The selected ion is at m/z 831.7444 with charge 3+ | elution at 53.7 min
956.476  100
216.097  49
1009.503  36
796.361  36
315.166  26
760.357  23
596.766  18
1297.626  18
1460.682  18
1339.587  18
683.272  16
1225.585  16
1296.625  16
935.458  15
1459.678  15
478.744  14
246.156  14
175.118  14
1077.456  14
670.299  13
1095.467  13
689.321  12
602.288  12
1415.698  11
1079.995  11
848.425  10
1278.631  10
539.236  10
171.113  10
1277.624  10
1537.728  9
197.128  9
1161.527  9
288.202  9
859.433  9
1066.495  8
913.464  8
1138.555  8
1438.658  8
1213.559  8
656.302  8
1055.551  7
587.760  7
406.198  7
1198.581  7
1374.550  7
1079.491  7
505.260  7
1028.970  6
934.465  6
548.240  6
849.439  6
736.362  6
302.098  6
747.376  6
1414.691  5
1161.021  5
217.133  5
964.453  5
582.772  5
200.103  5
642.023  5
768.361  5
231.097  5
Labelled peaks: 171.113 int VA, 175.118 y1, 197.128 int VP, 246.156 y2, 478.744 y10^2+, 539.236 b9-H2O^2+, 548.240 b9^2+, 587.760 b10-H2O^2+, 596.766 b10^2+, 602.288 y6, 670.299 b11^2+, 683.272 b5, 689.321 y7, 760.357 y8, 768.361 a6, 796.361 b6, 859.433 y9, 956.476 y10, 1055.551 y11, 1077.456 b9-H2O, 1095.467 b9, 1339.587 b11, 1438.658 b12, 1537.728 b13
Top candidate: [+26.0157]-FNEEHIPDSPFVVPVASPSGDAR - 0.55

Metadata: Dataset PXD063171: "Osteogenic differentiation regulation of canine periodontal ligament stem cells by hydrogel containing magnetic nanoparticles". organism=Canis lupus lupus. Recorded for this sample: material: periodontal ligament stem cells. The proteins were cleaved with trypsin. Instrument | Q Exactive.